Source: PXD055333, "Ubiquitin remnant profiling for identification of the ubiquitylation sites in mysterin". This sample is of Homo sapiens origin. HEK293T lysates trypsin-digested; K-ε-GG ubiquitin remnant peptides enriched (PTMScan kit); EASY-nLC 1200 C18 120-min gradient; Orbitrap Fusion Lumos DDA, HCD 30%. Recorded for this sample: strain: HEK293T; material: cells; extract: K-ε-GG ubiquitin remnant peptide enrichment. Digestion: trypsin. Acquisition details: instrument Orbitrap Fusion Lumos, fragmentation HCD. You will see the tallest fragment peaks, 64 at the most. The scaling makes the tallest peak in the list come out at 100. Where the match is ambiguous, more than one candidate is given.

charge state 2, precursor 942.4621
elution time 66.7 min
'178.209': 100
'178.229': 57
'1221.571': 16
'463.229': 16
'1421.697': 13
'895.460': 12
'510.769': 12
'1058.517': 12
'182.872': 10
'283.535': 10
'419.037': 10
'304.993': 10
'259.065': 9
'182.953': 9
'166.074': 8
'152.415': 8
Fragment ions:
| m/z | ion |
|---|---|
| 895.460 | y7 |
| 1058.517 | y8 |
| 1221.571 | y9 |
| 1421.697 | y11 |
| 463.229 | b3 |
Proposed peptide: YGK[GG]SLYYYIQQDTK - 0.90
Modifications: a diglycine remnant of ubiquitin on K3 | Calculated mass: 1882.9101 Da | Precursor mass error: -0.3 ppm | Matched intensity: 22% | Backbone bonds with an ion: 4 of 13 | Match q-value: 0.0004 | Neutral mass: 1882.910 Da